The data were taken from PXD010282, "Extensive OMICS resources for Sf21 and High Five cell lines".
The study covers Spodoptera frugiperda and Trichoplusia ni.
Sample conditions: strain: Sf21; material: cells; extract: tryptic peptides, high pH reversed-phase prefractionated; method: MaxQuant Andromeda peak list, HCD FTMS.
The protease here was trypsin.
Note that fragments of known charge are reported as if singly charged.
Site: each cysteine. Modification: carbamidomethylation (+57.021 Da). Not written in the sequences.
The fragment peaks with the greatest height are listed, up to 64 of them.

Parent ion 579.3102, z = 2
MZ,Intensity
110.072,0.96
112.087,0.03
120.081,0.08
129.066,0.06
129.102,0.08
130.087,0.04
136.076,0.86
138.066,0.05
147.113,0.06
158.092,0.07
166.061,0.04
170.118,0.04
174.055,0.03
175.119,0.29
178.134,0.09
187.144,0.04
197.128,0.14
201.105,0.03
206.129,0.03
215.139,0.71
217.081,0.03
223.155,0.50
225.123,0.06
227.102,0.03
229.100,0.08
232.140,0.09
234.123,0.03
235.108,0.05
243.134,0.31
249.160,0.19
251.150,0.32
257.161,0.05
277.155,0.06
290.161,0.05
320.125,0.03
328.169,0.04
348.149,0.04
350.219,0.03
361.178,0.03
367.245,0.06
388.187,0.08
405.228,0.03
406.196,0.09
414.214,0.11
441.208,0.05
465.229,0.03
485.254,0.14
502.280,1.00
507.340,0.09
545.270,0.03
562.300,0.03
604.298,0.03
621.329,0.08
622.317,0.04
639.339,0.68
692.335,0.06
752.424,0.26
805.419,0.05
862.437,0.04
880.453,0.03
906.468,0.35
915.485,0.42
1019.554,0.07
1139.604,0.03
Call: EIYLHPMVR - 99%
Error: -0.4 ppm; Cleavages seen: 6 of 8; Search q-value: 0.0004; Measured neutral mass: 1156.606 Da; Order taken from the database: E1-I2, M7-V8
Matched peaks:
m/z 110.072: immonium H
m/z 112.087: immonium R-NH3
m/z 136.076: immonium Y
m/z 158.092: y1-NH3
m/z 175.119: y1
m/z 201.105: int(PM-CO)
m/z 215.139: a2
m/z 223.155: int(LH-CO)
m/z 225.123: b2-H2O
m/z 229.100: int(PM)
m/z 243.134: b2
m/z 249.160: int(IY-CO)
m/z 251.150: int(LH)
m/z 257.161: y2-NH3
m/z 277.155: int(IY)
m/z 328.169: int(PMV)
m/z 388.187: b3-H2O
m/z 405.228: y3
m/z 406.196: b3
m/z 414.214: int(YLH)
m/z 465.229: int(HPMV)
m/z 485.254: y4-NH3
m/z 502.280: y4
m/z 622.317: y5-NH3
m/z 639.339: y5
m/z 752.424: y6
m/z 915.485: y7